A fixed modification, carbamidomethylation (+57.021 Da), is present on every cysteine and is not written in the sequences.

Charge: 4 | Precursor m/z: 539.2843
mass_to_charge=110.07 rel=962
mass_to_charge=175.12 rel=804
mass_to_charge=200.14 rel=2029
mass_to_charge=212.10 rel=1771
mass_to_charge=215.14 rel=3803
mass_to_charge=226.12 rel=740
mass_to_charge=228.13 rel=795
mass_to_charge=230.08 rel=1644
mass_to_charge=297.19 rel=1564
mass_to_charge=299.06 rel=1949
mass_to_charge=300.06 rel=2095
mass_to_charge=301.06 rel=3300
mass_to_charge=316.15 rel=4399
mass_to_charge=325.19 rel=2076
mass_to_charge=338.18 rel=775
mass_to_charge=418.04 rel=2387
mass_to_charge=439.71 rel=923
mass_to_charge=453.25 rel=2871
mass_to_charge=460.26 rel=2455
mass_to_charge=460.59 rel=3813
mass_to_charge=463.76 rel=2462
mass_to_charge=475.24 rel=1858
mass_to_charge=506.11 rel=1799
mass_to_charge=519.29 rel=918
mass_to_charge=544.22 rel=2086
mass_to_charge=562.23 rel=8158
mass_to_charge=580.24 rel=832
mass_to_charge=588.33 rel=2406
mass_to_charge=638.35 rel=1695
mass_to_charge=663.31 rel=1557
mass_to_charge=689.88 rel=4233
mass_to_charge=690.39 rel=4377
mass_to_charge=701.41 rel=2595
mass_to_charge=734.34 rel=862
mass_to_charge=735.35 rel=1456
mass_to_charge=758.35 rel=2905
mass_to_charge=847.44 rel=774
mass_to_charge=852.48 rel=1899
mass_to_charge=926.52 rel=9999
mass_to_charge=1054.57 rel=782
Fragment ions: y1 175.12; y2 338.18; y3 475.24; y4 588.33; y5 701.41; y7 926.52; y7^2+ 463.76; y8 1054.57; y12^2+ 689.88; y12^3+ 460.26; b5 580.24; y8-17^2+ 519.29; b5-18 562.23; b7-18 758.35; internal PGG 212.10; internal QP 226.12; internal GGL 228.13; internal PGGL 325.19; internal PGGLQ 453.25; imm(H) 110.07; y12^3+ iso1 460.59; y12^2+ iso1 690.39
Proposed sequence: EPEHSPVPGGLQPQILHYR
Assignment confidence: 99%
Modified residues: none
Formula: C97H148N28O28
Precursor mass error: +2.9 ppm
Cleavages seen: 9 of 18
Protein: Zinc finger protein 40 (HIVEP1, P15822)
Order not shown by the fragments: E1-S5, P6-V7, P8-L11, P13-Q14

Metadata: Material from Homo sapiens was analysed. Proteolysis was carried out with trypsin. The peptide ions were fragmented by HCD.